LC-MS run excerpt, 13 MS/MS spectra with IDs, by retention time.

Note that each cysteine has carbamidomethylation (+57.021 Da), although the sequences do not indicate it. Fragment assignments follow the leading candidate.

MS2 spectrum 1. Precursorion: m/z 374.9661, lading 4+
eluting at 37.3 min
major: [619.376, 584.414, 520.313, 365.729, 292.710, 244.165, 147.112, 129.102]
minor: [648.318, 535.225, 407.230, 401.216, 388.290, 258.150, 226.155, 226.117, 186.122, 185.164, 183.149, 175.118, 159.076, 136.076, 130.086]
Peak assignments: 147.112 [y1] | 388.290 [y3] | 584.414 [y5] | 292.710 [y5++] | 159.076 [b2] | 401.216 [b4] | 129.102 [y1-H2O] | 130.086 [y1-NH3]
Best match: TGKNPQTGEPVKIK - 0.90
Calculated mass: 1495.8358 Da | Species: Pseudomonas putida | Order not shown by the fragments: T1-G2, K3-N4, P5-E9, P10-V11, K12-I13

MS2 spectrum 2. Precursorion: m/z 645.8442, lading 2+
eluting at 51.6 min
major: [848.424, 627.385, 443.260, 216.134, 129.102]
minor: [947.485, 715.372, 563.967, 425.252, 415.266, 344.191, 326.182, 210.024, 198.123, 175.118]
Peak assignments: 175.118 [y1] | 848.424 [y7] | 947.485 [y8] | 344.191 [b4] | 443.260 [b5] | 326.182 [b4-H2O] | 425.252 [b5-H2O] | 415.266 [a5] | 198.123 [SK-H2O internal] | 216.134 [SK internal]
Best match: GASKVPVYQGER - 0.90
Calculated mass: 1289.6728 Da | Species: Pseudomonas putida | Order not shown by the fragments: G1-K4, P6-E11

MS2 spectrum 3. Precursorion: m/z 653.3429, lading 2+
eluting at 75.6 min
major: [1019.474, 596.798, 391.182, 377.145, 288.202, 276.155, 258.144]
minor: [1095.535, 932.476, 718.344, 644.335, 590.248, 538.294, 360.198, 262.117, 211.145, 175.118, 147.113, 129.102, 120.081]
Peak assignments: 175.118 [y1] | 360.198 [y3] | 590.248 [y5] | 718.344 [y6] | 932.476 [y8] | 1095.535 [y9] | 596.798 [y10++] | 211.145 [b2] | 644.335 [parent-H2O++]
Best match: LPYTLKDDQGR - 0.99
Calculated mass: 1304.6725 Da | Species: Pseudomonas putida | Order not shown by the fragments: T4-L5, Q9-G10

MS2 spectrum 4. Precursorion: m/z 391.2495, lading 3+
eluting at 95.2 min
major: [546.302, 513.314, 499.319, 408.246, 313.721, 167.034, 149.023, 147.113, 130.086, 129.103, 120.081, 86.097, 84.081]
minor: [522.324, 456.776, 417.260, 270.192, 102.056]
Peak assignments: 147.113 [y1] | 313.721 [y5++] | 270.192 [b2] | 417.260 [b3] | 546.302 [b4] | 408.246 [b6++] | 456.776 [b7++] | 513.314 [b8++] | 129.103 [y1-H2O] | 130.086 [y1-NH3] | 499.319 [y8-H2O++] | 84.081 [imm K-NH3] | 86.097 [imm L/I] | 102.056 [imm E] | 120.081 [imm F]
Best match: RIFEIRPIK - 0.99
Calculated mass: 1170.7237 Da | Species: Pseudomonas putida | Order not shown by the fragments: R1-I2, I5-R6

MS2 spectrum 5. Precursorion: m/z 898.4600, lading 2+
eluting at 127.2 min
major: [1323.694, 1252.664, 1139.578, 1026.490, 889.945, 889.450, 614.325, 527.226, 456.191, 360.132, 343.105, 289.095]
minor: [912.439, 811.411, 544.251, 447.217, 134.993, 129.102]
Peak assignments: 447.217 [y4] | 912.439 [y9] | 1026.490 [y10] | 1139.578 [y11] | 1252.664 [y12] | 1323.694 [y13] | 289.095 [b2] | 360.132 [b3] | 544.251 [b5] | 129.102 [y1-H2O] | 343.105 [b3-NH3] | 456.191 [b4-NH3] | 527.226 [b5-NH3] | 889.450 [parent-H2O++] | 889.945 [parent-NH3++]
Best match: QCALAILNTGAHVDNAK - 0.99
Calculated mass: 1794.9047 Da | Species: Pseudomonas putida | Order not shown by the fragments: Q1-C2, T9-V13, D14-K17

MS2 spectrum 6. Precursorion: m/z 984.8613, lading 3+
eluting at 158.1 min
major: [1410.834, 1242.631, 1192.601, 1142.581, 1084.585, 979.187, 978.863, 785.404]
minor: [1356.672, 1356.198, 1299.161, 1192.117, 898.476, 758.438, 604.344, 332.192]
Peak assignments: 785.404 [y7] | 898.476 [y8] | 1142.581 [y21++] | 1192.117 [y22++] | 1242.631 [y23++] | 1299.161 [y24++] | 1356.198 [y25++] | 604.344 [b11++] | 1084.585 [b20++] | 978.863 [parent-H2O+++] | 979.187 [parent-NH3+++]
Best match: KLNLTVSSLNHVETGAFDKLPGHTFAR - 0.90
Calculated mass: 2951.5617 Da | Species: Pseudomonas putida | Order not shown by the fragments: K1-L2, S7-H11, V12-K19, P21-R27

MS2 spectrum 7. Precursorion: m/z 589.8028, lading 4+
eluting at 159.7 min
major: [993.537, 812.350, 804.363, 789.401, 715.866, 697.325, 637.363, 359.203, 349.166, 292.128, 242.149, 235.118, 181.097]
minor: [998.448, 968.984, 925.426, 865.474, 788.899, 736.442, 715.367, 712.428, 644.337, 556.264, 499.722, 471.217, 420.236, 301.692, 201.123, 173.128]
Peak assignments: 359.203 [y3] | 644.337 [y6] | 804.363 [y7] | 471.217 [y8++] | 998.448 [y9] | 499.722 [y9++] | 556.264 [y10++] | 968.984 [y17++] | 420.236 [b4]
Best match: GKPHPLMLEEILGHCGVEPSR - 0.90
Calculated mass: 2355.1828 Da | Species: Pseudomonas putida | Order not shown by the fragments: G1-H4, P5-I11, G16-E18, P19-R21

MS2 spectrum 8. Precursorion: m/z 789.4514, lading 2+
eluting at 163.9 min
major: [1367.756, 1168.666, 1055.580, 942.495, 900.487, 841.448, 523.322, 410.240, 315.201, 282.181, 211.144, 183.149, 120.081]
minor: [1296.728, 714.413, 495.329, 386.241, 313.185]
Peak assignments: 841.448 [y7] | 942.495 [y8] | 1055.580 [y9] | 1168.666 [y10] | 1296.728 [y11] | 1367.756 [y12] | 211.144 [b2] | 282.181 [b3] | 410.240 [b4] | 523.322 [b5] | 183.149 [a2] | 495.329 [a5] | 313.185 [LAQ internal]
Best match: PLAQLITPQQLAER - 0.90
Calculated mass: 1576.8937 Da | Species: Pseudomonas putida | Order not shown by the fragments: P1-L2, P8-R14
Apparently also in the isolation window: ATFNSGVWSQLAPAK (2+, m/z 788.91): 315.201 [y3] | 386.241 [y4] | 714.413 [y7] | 900.487 [y8]

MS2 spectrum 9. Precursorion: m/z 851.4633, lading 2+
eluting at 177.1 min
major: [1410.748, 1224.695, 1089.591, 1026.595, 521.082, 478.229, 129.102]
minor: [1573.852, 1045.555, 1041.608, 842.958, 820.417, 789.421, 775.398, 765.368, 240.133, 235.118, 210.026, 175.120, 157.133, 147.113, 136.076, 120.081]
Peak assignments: 175.120 [y1] | 1026.595 [y10] | 1224.695 [y12] | 1410.748 [y14] | 1573.852 [y15] | 478.229 [b4] | 842.958 [parent-NH3++] | 240.133 [PAA internal] | 136.076 [imm Y]
Best match: KYGEPTPAALVESALR - 0.90
Calculated mass: 1700.9097 Da | Species: Pseudomonas putida | Order not shown by the fragments: G3-E4, P5-T6, P7-L15

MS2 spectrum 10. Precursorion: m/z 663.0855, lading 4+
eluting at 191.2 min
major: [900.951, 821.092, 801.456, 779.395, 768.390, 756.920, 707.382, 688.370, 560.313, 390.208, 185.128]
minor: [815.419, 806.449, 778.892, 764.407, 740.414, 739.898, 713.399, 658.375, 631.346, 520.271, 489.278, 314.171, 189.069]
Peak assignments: 390.208 [y4] | 489.278 [y5] | 560.313 [y6] | 631.346 [y7] | 688.370 [y8] | 801.456 [y9] | 658.375 [y14++] | 739.898 [y15++] | 821.092 [y24+++] | 189.069 [b2] | 185.128 [LA internal]
Best match: GMGNGDNFKHLYSLADKLGAAVGASR - 0.90
Calculated mass: 2648.3129 Da | Species: Pseudomonas putida | Order not shown by the fragments: G1-M2, G3-L11, S13-K17, G23-R26

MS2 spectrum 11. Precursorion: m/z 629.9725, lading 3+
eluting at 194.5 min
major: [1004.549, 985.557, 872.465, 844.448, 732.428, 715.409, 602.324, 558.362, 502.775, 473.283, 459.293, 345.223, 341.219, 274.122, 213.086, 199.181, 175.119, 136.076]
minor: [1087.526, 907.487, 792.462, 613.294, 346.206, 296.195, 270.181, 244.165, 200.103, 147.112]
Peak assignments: 175.119 [y1] | 345.223 [y3] | 473.283 [y4] | 602.324 [y5] | 715.409 [y6] | 844.448 [y7] | 1087.526 [y9] | 200.103 [b2]
Best match: AQGWCVVDQELEQGLR - 0.99
Calculated mass: 1886.8945 Da | Order not shown by the fragments: A1-Q2, G3-V7, D8-Q9, G14-L15
Apparently also in the isolation window: LLNVLSGVSPDYAVIAQK (3+, m/z 629.69): 147.112 [y1] | 341.219 [b3] | 346.206 [y3] | 459.293 [y4] | 558.362 [y5] | 792.462 [y7] | 907.487 [y8]

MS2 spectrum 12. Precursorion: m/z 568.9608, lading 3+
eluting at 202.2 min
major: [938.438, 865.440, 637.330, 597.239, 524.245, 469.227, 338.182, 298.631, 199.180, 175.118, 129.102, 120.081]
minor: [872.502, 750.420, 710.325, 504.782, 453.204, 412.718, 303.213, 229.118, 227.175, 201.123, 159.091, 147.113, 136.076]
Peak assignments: 175.118 [y1] | 338.182 [y2] | 453.204 [y3] | 524.245 [y4] | 637.330 [y5] | 750.420 [y6] | 865.440 [y7] | 597.239 [b5-NH3] | 298.631 [b5-H2O++] | 710.325 [b6-NH3] | 938.438 [b8-NH3] | 469.227 [b8-H2O++] | 199.180 [LI-CO internal] | 201.123 [ID-CO internal] | 227.175 [LI internal] | 229.118 [ID internal] | 136.076 [imm Y]
Best match: QYGHQLIDLIADYR - 0.99
Calculated mass: 1703.8631 Da | Species: Pseudomonas putida | Order not shown by the fragments: Q1-I7

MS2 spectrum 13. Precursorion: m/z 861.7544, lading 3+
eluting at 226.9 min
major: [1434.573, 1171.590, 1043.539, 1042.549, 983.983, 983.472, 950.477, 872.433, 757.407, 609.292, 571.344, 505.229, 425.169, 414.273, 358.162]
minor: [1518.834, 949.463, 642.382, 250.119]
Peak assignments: 571.344 [y5] | 642.382 [y6] | 757.407 [y7] | 872.433 [y8] | 1042.549 [y10] | 1171.590 [y11] | 983.472 [y18++] | 505.229 [b4] | 358.162 [LDE internal] | 425.169 [PPDD internal]
Best match: FLDELPPDDLAWEGLDDAPVEVK - 0.90
Calculated mass: 2582.2428 Da | Species: Pseudomonas putida | Order not shown by the fragments: F1-E4, P6-W12, G14-L15, P19-K23

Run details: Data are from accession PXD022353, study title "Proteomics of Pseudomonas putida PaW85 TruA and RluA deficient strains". The sample was taken from Pseudomonas putida KT2440. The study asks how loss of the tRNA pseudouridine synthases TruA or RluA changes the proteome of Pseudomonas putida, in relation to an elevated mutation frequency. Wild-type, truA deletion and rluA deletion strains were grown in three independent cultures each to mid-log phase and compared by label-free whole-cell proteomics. Sample details: strain: PaW85 (KT2440 isogenic); material: whole cells; genotype: truA deletion; medium: M9 glucose + casamino acids; time: mid-log phase. The digesting enzyme was trypsin. MS instrument: LTQ Orbitrap XL.